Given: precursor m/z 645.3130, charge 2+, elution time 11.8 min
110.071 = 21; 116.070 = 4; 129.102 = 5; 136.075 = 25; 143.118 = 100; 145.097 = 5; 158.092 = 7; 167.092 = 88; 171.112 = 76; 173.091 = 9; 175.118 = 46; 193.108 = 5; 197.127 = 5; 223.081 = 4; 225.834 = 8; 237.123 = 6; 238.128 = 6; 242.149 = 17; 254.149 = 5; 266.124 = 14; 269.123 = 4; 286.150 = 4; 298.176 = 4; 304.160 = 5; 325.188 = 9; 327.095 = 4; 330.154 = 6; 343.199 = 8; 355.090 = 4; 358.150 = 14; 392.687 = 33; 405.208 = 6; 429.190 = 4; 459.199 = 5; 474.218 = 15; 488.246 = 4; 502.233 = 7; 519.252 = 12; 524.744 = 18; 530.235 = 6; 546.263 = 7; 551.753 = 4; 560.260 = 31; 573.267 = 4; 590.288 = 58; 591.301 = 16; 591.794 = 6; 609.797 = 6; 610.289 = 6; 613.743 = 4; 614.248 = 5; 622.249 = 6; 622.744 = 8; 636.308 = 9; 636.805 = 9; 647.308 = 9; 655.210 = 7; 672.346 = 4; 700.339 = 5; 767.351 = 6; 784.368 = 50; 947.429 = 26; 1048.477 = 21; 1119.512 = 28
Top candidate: AVATYH[Carbamidomethyl]ANTER, highly likely
Calculated mass: 1288.6160 Da; Error: -3.5 ppm; Backbone bonds with an ion: 10 of 10; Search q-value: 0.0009; Source protein: SWI/SNF-related matrix-associated actin-dependent regulator of chromatin subfamily A member 4 (SMARCA4, P51532); Species: Homo sapiens
Peaks accounted for:
110.07: immonium H
136.08: immonium Y
143.12: a2+
145.10: int. AT-CO
158.09: y1-NH3+
171.11: b2+
173.09: int. AT
175.12: y1+
238.13: int. H[Carbamidomethyl]A-CO
242.15: b3+
266.12: int. H[Carbamidomethyl]A
286.15: y2-H2O+
304.16: y2+
325.19: b4-H2O+
330.15: int. YH[Carbamidomethyl]-CO
343.20: b4+
358.15: int. YH[Carbamidomethyl]
392.69: y6++
405.21: y3+
429.19: int. YH[Carbamidomethyl]A
459.20: int. TYH[Carbamidomethyl]
474.22: y7++
488.25: b5-H2O+
519.25: y4+
524.74: y8++
530.24: int. ATYH[Carbamidomethyl]
551.75: y9-NH3++
560.26: y9++
590.29: y5+
609.80: y10++
636.31: p-H2O++
636.81: p-NH3++
672.35: a6+
700.34: b6+
784.37: y6+
947.43: y7+
1048.48: y8+
1119.51: y9+

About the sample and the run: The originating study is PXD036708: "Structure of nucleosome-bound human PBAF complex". The sample derives from Homo sapiens. The protease here was trypsin. The instrument in this experiment was Q Exactive; ions were fragmented by HCD.